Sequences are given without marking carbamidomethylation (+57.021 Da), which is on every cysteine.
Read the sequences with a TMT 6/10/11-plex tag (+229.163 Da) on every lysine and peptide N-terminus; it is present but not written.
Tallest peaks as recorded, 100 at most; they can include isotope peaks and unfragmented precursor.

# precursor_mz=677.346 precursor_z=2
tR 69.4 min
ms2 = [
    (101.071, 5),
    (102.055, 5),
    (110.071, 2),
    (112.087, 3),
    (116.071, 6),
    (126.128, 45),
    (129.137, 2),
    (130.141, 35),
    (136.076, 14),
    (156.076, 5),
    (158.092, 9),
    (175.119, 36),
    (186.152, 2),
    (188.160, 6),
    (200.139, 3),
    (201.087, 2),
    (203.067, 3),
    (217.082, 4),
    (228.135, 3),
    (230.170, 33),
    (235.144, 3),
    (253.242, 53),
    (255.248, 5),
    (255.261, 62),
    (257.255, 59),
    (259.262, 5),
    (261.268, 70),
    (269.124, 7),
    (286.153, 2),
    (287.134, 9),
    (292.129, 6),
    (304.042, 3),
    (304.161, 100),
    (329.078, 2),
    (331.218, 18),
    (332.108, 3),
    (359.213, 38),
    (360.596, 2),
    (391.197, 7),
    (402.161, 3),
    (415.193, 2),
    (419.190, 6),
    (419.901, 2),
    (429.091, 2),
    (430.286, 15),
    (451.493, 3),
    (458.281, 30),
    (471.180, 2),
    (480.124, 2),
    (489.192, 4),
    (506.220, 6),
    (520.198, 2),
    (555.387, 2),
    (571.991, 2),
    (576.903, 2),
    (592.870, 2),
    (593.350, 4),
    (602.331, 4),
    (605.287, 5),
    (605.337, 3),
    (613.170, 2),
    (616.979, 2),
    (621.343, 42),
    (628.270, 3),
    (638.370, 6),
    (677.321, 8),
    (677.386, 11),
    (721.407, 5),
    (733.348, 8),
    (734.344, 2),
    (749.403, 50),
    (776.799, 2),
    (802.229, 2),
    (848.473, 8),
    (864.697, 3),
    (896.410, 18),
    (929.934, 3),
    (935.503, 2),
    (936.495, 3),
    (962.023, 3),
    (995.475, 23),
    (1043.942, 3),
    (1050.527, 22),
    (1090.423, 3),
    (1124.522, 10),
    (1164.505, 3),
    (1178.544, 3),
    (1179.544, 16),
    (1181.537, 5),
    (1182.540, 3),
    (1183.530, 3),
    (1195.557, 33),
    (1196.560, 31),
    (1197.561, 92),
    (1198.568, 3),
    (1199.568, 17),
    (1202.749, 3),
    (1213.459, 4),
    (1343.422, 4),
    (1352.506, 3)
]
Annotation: 101.071 imm(Q), 102.055 imm(E), 112.087 imm(R-17), 126.128 reporter, 129.137 reporter, 130.141 reporter, 136.076 imm(Y), 158.092 y1-17, 175.119 y1, 200.139 int QV-28, 203.067 int SD, 228.135 int QV, 230.170 tag ion, 286.153 y2-18, 287.134 y2-17, 292.129 int YQ, 304.161 y2, 331.218 a1, 332.108 int SDE, 359.213 b1, 391.197 int VYQ, 402.161 y3-17, 419.190 y3, 430.286 a2, 458.281 b2, 489.192 y4-17, 506.220 y4, 593.350 a3, 605.287 y5, 621.343 b3, 721.407 a4, 733.348 y6, 749.403 b4, 848.473 b5, 896.410 y7, 935.503 b6, 995.475 y8, 1050.527 b7
First choice: EVYQVSDER
Conf.: confident
Modifications: only the fixed ones | Molecular formula: C55[13C]4H93N14[15N]O21 | Calculated monoisotopic mass: 1352.6775 Da | Bonds covered: 8 of 8 | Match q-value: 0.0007 | Order not shown by the fragments: none

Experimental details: Taxonomy: Mytilus galloprovincialis. Experimental condition: run type: fraction series; material: gills; mixed conditions: control, solvent control (acetone) and TDCPP 10 µg/L at 7 and 28 days; extract: high pH reversed-phase peptide fraction; fraction: fraction 1. Proteolytic enzyme: trypsin. The instrument in this experiment was LTQ Orbitrap Elite.